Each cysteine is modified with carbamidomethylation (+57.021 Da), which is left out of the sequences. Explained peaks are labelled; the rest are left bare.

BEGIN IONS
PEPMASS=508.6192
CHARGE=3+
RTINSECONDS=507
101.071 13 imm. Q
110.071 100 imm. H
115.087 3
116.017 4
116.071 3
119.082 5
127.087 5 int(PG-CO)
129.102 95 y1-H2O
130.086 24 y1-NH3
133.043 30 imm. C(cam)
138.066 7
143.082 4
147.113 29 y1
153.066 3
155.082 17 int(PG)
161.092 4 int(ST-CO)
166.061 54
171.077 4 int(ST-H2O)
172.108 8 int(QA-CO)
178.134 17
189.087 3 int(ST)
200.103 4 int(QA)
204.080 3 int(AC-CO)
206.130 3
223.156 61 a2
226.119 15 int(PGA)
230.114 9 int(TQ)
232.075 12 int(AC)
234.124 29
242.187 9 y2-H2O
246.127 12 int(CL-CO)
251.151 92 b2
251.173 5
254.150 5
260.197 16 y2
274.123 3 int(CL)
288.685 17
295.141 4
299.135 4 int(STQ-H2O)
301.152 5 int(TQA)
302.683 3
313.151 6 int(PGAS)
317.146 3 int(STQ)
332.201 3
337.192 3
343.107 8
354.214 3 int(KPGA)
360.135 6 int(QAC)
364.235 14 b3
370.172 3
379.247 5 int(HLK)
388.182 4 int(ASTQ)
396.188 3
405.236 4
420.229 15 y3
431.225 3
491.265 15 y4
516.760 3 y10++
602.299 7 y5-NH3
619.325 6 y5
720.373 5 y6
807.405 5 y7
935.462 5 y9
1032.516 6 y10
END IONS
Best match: IHLKPGASTQACLK (confidence 0.99)
Mods: only the fixed ones
Chemical formula: C66H114N20O19S
Precursor mass error: +4.4 ppm
Explained intensity: 78%
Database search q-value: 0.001
Protein: Dye-decolorizing peroxidase YfeX (CSKR_106515, A0A419PJB7)
Taxon: Clonorchis sinensis
Stretches of unproven order: I1-H2, G6-A7

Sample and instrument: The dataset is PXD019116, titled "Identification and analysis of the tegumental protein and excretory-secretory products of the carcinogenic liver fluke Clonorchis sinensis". Organisms in this study: Rattus norvegicus and Clonorchis sinensis. Recorded for this sample: time: adult stage. For digestion, trypsin was used. MS/MS acquired on LTQ Orbitrap Elite.